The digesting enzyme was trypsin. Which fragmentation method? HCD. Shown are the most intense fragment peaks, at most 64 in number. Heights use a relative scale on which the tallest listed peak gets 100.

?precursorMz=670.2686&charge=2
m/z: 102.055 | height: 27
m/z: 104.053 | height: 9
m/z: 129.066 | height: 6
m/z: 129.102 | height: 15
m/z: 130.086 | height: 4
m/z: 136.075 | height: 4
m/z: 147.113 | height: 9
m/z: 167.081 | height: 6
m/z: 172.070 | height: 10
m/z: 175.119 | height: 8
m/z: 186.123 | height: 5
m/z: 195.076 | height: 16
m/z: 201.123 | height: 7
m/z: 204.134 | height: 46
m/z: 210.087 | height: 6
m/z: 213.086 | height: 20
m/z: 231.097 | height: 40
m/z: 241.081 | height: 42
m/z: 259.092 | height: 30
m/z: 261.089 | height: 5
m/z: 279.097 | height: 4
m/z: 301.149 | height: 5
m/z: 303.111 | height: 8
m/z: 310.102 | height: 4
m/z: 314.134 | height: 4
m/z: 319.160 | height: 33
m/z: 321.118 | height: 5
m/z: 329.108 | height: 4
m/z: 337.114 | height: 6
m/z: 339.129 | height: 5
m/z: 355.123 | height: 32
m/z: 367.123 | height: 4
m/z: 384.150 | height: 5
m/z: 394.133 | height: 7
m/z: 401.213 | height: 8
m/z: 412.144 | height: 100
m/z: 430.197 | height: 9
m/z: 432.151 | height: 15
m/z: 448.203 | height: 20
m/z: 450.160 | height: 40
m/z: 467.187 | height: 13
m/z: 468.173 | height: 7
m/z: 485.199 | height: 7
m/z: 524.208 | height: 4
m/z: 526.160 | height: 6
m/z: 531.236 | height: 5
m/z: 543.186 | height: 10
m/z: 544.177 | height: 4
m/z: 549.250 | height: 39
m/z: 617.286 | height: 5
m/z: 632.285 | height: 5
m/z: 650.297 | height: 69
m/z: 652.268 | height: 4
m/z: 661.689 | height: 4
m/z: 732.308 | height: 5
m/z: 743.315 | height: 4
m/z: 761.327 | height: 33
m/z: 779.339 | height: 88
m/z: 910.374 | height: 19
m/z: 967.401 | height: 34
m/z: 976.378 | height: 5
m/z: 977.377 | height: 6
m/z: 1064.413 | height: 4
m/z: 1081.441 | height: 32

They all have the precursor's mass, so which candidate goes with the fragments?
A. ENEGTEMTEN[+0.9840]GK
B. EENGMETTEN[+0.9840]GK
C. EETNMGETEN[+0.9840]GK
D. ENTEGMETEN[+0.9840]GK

B, which is EENGMETTEN[+0.9840]GK. Count the b and y ions that match: 7 for A, 11 for B, 7 for C and 5 for D.

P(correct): 0.99
Peak annotations:
m/z 102.055: a1
m/z 104.053: M immonium
m/z 129.102: y1-H2O
m/z 130.086: y1-NH3
m/z 147.113: y1
m/z 172.070: int NG
m/z 186.123: y2-H2O
m/z 204.134: y2
m/z 231.097: a2
m/z 241.081: b2-H2O
m/z 259.092: b2
m/z 261.089: int ME
m/z 301.149: y3-H2O
m/z 303.111: int NGM
m/z 319.160: y3
m/z 355.123: b3-H2O
m/z 412.144: b4-H2O
m/z 432.151: int ENGM
m/z 448.203: y4
m/z 531.236: y5-H2O
m/z 543.186: b5-H2O
m/z 549.250: y5
m/z 632.285: y6-H2O
m/z 650.297: y6
m/z 761.327: y7-H2O
m/z 779.339: y7
m/z 910.374: y8
m/z 967.401: y9
m/z 1064.413: y10-NH3
m/z 1081.441: y10